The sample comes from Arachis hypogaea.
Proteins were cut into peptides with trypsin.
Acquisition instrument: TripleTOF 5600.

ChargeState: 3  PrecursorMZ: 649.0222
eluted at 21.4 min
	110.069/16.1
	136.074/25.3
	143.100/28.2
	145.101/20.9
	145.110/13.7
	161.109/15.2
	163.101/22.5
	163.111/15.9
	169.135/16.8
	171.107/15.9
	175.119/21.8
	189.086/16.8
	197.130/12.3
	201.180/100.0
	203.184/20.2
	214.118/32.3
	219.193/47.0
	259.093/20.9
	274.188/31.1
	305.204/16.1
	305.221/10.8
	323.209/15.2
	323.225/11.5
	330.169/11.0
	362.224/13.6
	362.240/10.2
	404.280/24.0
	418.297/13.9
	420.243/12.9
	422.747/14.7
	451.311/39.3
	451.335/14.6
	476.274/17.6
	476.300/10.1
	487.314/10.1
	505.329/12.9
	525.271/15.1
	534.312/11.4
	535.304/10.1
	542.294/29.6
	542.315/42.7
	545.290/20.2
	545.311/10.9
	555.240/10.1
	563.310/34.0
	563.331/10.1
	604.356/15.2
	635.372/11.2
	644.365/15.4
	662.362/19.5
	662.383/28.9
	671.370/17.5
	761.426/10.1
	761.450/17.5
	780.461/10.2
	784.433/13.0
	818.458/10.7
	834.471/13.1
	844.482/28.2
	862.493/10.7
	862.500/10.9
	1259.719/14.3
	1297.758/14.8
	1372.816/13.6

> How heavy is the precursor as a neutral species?
Neutral mass: 1944.045 Da; formula: (m/z − 1.00728) × 3.

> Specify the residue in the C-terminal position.
G, that is, glycine.

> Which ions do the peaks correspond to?
542.315 y5
784.433 y7
542.294 y10^2
362.240 b1
476.274 b2
563.310 b3
662.383 b4
761.450 b5
862.493 b6
525.271 y5-17
545.290 b3-18
644.365 b4-18
844.482 b6-18
535.304 a3
330.169 internal TVE

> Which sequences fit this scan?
{"[iTRAQ8plex]-GNSVVTVEALEPVNRG": 0.99}

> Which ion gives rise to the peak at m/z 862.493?
m/z 862.493 is assigned as b6, that is, the first 6 residues (GNSVVT), charge 1+.

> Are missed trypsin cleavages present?
Missed after R15; count 1.